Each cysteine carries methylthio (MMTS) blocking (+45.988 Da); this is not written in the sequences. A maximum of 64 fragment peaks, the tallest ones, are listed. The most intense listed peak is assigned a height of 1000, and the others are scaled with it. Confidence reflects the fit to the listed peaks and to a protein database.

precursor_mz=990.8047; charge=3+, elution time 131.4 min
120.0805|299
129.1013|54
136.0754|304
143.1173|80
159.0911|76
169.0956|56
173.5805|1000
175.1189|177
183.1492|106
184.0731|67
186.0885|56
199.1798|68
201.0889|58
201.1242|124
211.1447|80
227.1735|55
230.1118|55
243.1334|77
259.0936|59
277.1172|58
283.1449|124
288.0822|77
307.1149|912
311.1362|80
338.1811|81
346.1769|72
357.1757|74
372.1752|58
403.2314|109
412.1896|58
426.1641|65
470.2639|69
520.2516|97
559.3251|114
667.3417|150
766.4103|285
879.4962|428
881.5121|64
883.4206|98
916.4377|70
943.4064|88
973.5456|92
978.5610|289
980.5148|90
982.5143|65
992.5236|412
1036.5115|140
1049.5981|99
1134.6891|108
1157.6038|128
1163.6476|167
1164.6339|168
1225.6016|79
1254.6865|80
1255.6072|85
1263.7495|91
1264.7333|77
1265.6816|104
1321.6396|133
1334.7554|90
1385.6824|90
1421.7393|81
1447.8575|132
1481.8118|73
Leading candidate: ISYYDQLCTTMAEELNAVIVSIEYR, highly likely
Chemical formula: C130H204N30O43S3
Calculated monoisotopic mass: 2969.3861 Da
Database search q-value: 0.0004
From protein: Neutral cholesterol ester hydrolase 1 (Nceh1, Q8BLF1)
Position in protein: 124-148
Organism: Mus musculus
Residues the ladder does not order: I1-S2, Y3-L7, C8-L15, S21-E23
Fragment assignments: 136.0754 imm(Y); 175.1189 y(1); 201.1242 b(2); 338.1811 y(2); 346.1769 b(3)-H2O; 357.1757 internal DQL; 372.1752 internal EEL; 667.3417 y(5); 766.4103 y(6); 879.4962 y(7); 883.4206 b(7); 978.5610 y(8); 1049.5981 y(9); 1163.6476 y(10)

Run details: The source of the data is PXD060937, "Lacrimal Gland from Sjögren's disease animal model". The sample derives from Mus musculus. The study compares the lacrimal gland proteome of a mouse model of Sjögren's disease and aqueous-deficient dry eye with wild-type control mice. Lacrimal glands from 38-week-old male NOD-derived NOR/LtJ mice and age- and sex-matched BALB/c controls were analysed by label-free quantitative proteomics. Recorded for this sample: material: lacrimal gland; strain: NOR/LtJ (NOD-derived); health: Sjögren's disease model (dry eye); time: 38 weeks of age; extract: urea lysate, S-Trap tryptic digest. Digest: trypsin. Data were collected with HCD fragmentation on Orbitrap Fusion ETD.